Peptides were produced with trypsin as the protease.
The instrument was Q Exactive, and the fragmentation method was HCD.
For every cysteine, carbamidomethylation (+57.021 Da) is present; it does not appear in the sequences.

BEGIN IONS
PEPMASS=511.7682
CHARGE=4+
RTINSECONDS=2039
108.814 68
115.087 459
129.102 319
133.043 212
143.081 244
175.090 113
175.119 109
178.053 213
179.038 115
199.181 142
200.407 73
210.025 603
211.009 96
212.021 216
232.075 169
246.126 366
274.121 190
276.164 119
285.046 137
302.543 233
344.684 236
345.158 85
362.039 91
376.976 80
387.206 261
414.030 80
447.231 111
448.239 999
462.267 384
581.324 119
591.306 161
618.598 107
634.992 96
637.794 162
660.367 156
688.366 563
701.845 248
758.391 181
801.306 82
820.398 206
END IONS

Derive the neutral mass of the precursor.
Evaluating 4 × (m/z − 1.00728) gives 2043.044 Da.

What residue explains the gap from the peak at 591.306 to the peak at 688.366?
The distance between the peaks is 97.060, which fits the residue mass of proline (P), 97.053.

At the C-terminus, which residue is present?
R = arginine.

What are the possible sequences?
AACLLIKDDKNNPESVTR
Conf.: 0.99

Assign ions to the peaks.
175.119 y1 | 276.164 y2 | 462.267 y4 | 591.306 y5 | 688.366 y6 | 344.684 y6^2 | 637.794 y11^2 | 701.845 y12^2 | 758.391 y13^2 | 581.324 y15^3 | 143.081 b2 | 115.087 a2 | 345.158 int. ACL | 387.206 int. CLL | 133.043 imm. C(cam)

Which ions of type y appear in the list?
y1, y2, y4, y5, y6, y11, y12, y13 and y15.

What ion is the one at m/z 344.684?
For m/z 344.684, the assignment is y6^2: the last 6 residues (PESVTR), charge 2+.

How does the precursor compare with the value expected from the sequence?
Theoretical m/z = 511.7677, thus error = +0.9 ppm.